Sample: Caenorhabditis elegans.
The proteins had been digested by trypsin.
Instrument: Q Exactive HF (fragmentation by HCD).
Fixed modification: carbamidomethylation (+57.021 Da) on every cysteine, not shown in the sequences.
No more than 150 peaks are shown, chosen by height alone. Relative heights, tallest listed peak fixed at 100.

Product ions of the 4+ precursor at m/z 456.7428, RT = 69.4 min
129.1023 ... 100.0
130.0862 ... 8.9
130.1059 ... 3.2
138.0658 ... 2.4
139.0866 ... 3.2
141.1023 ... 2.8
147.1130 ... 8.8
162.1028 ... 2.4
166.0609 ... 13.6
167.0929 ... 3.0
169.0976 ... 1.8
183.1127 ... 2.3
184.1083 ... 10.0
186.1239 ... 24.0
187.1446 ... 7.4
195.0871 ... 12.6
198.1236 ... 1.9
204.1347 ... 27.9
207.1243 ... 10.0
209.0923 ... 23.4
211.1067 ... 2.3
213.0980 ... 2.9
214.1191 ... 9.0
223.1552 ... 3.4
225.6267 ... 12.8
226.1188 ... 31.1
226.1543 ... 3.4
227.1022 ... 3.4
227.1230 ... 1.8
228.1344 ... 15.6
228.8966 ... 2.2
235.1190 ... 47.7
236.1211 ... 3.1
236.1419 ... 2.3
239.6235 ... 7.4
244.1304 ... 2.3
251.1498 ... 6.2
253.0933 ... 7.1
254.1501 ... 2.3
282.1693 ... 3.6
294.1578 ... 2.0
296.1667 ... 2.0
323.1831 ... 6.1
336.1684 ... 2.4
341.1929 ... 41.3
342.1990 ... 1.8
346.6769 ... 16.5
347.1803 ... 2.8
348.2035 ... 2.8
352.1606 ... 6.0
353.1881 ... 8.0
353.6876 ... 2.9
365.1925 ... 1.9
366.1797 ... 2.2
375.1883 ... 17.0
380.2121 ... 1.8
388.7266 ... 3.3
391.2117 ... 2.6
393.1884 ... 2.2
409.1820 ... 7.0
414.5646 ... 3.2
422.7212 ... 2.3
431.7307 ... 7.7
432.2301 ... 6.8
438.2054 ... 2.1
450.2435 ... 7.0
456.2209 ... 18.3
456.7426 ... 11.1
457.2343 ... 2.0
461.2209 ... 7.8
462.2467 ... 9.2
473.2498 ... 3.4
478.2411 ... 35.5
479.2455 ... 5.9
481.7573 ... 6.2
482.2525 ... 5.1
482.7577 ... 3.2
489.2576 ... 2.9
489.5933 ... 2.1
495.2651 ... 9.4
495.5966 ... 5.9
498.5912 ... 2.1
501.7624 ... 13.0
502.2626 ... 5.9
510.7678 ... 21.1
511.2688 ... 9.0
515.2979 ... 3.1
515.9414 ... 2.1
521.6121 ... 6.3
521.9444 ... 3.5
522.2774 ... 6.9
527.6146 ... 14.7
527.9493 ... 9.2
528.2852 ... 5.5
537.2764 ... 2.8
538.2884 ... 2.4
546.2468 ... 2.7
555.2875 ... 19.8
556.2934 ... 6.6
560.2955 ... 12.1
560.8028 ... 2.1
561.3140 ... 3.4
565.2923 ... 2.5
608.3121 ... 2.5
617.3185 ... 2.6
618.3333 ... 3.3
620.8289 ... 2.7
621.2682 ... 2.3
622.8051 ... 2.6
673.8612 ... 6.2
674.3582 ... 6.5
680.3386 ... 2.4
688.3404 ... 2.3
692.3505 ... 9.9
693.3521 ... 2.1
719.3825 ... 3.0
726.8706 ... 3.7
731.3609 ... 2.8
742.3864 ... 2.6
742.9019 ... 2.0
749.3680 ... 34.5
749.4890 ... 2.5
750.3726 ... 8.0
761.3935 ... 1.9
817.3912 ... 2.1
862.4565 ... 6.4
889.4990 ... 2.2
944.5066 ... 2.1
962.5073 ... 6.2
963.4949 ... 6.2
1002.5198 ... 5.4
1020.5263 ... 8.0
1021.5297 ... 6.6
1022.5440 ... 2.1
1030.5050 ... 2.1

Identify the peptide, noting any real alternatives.
  DKPHLNVGTIGHVDHGK (confidence 99%)

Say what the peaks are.
129.1023 = y1-H2O; 130.0862 = y1-NH3; 130.1059 = y1-H2O M+1; 147.1130 = y1; 167.0929 = internal-GH-CO; 186.1239 = y2-H2O; 195.0871 = internal-GH; 204.1347 = y2; 207.1243 = internal-PH-CO; 214.1191 = internal-NV; 223.1552 = internal-HL-CO; 226.1188 = b2-H2O; 226.1543 = internal-KP; 227.1022 = b2-NH3; 227.1230 = b2-H2O M+1; 228.1344 = internal-LN; 235.1190 = internal-PH; 236.1211 = internal-PH M+1; 239.6235 = b4 2+; 244.1304 = b2; 251.1498 = internal-HL; 253.0933 = internal-DH; 294.1578 = internal-GHV; 296.1667 = b5 2+; 323.1831 = y3-H2O; 341.1929 = y3; 342.1990 = y3 M+1; 346.6769 = y6 2+; 347.1803 = y6 2+ M+1; 348.2035 = internal-PHL; 352.1606 = internal-HVD; 353.1881 = b6 2+; 353.6876 = b6 2+ M+1; 365.1925 = internal-HLN; 366.1797 = y7-H2O 2+; 375.1883 = y7 2+; 409.1820 = internal-GHVD; 422.7212 = b8-NH3 2+; 431.7307 = y8 2+; 432.2301 = y8 2+ M+1; 438.2054 = y4-H2O; 450.2435 = a4; 456.7426 = precursor 4+; 461.2209 = b4-NH3; 462.2467 = internal-PHLN; 473.2498 = b9-NH3 2+; 478.2411 = b4; 479.2455 = b4 M+1; 481.7573 = b9 2+; 482.2525 = y9 2+; 482.7577 = y9 2+ M+1; 495.2651 = b14 3+; 495.5966 = b14 3+ M+1; 501.7624 = y10-H2O 2+; 502.2626 = y10-H2O 2+ M+1; 510.7678 = y10 2+; 511.2688 = y10 2+ M+1; 527.6146 = y15 3+; 527.9493 = y15 3+ M+1; 528.2852 = y15 3+ M+2; 537.2764 = y5-H2O; 555.2875 = y5; 556.2934 = y5 M+1; 560.2955 = y11 2+; 561.3140 = internal-PHLNV; 608.3121 = y12-H2O 2+; 617.3185 = y12 2+; 618.3333 = internal-PHLNVG; 673.8612 = y13 2+; 674.3582 = y13 2+ M+1; 688.3404 = b6-NH3; 692.3505 = y6; 693.3521 = y6 M+1; 731.3609 = y7-H2O; 742.3864 = b14 2+; 749.3680 = y7; 750.3726 = y7 M+1; 862.4565 = y8; 944.5066 = b9-H2O; 962.5073 = b9; 963.4949 = y9; 1002.5198 = y10-H2O; 1020.5263 = y10; 1021.5297 = y10 M+1

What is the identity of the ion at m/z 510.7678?
The signal at m/z 510.7678 is annotated y10 2+: the last 10 residues (GTIGHVDHGK), charge 2+.

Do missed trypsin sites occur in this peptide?
No missed sites.

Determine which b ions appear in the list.
b2, b4, b5, b6, b9 and b14.

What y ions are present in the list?
y1, y2, y3, y5, y6, y7, y8, y9, y10, y11, y12, y13 and y15.